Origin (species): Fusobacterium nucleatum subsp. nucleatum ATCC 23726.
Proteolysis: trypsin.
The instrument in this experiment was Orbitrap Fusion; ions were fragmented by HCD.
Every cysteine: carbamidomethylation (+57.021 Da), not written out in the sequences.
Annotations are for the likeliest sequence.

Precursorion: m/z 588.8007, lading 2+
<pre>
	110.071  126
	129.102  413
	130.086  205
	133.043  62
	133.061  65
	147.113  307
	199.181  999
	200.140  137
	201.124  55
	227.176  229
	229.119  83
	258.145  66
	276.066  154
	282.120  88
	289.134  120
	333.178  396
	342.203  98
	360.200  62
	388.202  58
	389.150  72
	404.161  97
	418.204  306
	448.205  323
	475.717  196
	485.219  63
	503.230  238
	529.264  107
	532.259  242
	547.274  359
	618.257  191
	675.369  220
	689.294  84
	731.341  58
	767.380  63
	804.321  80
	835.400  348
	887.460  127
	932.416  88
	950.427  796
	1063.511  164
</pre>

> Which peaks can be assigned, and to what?
- 129.102: y_1-H2O
- 130.086: y_1-NH3
- 133.043: immonium C(cam)
- 147.113: y_1
- 199.181: a_2
- 201.124: LD-CO internal
- 227.176: b_2
- 229.119: LD internal
- 258.145: y_2-H2O
- 276.066: DC internal
- 289.134: CK internal
- 333.178: y_3
- 342.203: b_3
- 388.202: CKV internal
- 389.150: LDC internal
- 404.161: DCK internal
- 418.204: y_7²⁺
- 448.205: y_4
- 475.717: y_8²⁺
- 503.230: DCKV internal
- 529.264: y_5-H2O
- 532.259: y_9²⁺
- 547.274: y_5
- 675.369: y_6
- 835.400: y_7
- 932.416: y_8-H2O
- 950.427: y_8
- 1063.511: y_9

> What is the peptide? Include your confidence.
LLDCKVDGEK
Match probability: 99%

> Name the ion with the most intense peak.
m/z: 199.181 | Ion: a_2 | Description: the first 2 residues (LL), charge 1+, minus CO